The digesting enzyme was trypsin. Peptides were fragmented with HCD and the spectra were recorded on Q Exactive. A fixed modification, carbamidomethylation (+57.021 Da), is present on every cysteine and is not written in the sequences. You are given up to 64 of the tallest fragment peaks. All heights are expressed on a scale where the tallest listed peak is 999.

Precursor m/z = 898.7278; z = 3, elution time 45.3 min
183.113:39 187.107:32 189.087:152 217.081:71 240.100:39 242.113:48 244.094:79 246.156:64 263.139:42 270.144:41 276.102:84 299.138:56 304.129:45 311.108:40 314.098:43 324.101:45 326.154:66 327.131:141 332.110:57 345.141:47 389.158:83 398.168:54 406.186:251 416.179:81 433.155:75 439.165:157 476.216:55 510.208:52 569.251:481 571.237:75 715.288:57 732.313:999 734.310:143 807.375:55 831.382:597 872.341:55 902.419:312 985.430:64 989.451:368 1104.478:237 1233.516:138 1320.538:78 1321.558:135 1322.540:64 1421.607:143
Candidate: SSSTAYM(ox)ELSSLTSEDSAVYYCAR (prob. 55%); alternatively SSSTAYM(ox)QLSSLTSEDSAVYYCAR isolated at M+1 (prob. 35%)
More than one sequence is compatible with the scan.
Precursor neutral mass: 2693.162 Da
Fragment ions for the leading candidate:
183.113 39 unknown
187.107 32 unknown
189.087 152 int. ST
217.081 71 int. SE
240.100 39 unknown
242.113 48 unknown
244.094 79 b3-H2O+
246.156 64 y2+
263.139 42 int. VY
270.144 41 unknown
276.102 84 unknown
299.138 56 int. YY-CO
304.129 45 unknown
311.108 40 int. YM(ox)
314.098 43 int. SED-H2O
324.101 45 int. YC
326.154 66 unknown
327.131 141 int. YY
332.110 57 int. SED
345.141 47 b4-H2O+
389.158 83 y3-NH3+
398.168 54 unknown
406.186 251 y3+
416.179 81 b5-H2O+
433.155 75 int. TSED
439.165 157 unknown
476.216 55 unknown
510.208 52 unknown
569.251 481 y4+
571.237 75 unknown
715.288 57 y5-NH3+
732.313 999 y5+
734.310 143 unknown
807.375 55 unknown
831.382 597 y6+
872.341 55 unknown
902.419 312 y7+
985.430 64 unknown
989.451 368 y8+
1104.478 237 y9+
1233.516 138 y10+
1320.538 78 unknown
1321.558 135 unknown
1322.540 64 unknown
1421.607 143 y12+